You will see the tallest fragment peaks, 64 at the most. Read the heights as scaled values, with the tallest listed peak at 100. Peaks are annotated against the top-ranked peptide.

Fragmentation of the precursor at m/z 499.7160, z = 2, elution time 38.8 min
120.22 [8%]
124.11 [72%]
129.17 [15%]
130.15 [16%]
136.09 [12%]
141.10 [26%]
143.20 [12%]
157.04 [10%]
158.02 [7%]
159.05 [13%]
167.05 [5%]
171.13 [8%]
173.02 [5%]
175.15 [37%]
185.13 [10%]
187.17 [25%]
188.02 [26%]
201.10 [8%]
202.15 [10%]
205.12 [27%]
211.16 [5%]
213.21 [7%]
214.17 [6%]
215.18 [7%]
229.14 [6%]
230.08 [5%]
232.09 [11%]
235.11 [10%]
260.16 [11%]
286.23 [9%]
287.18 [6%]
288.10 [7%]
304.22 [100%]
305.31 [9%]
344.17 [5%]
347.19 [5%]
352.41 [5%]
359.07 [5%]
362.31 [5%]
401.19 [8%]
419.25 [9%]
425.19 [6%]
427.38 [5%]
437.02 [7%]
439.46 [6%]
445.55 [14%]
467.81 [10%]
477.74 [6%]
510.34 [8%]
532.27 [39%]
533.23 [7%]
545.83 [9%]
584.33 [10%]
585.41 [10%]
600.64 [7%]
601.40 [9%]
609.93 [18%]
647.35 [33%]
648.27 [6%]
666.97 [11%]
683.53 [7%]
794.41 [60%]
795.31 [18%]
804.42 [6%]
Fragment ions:
175.15: y1 +R
304.22: y2 +E
419.25: y3 +D
532.27: y4 +L
647.35: y5 +D
794.41: y6 +F
205.12: b2 +GM(ox)
286.23: y2-H2O
401.19: y3-H2O
187.17: b2-H2O
120.22: imm F
533.23: y4 isotope
648.27: y5 isotope
795.31: y6 isotope
Suggested sequence: GM(ox)FDLDER
Certainty: very high, 99%
Elemental formula: C41H63N11O16S
Calculated mass: 997.4175 Da
Matched intensity: 43%
Taxon: Mycolicibacterium smegmatis
Neutral mass: 997.417 Da

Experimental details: The material is from Mycolicibacterium smegmatis. The protease used was trypsin. Acquisition instrument: Orbitrap Fusion. MS2 resolution: low (0.5 m/z tolerance).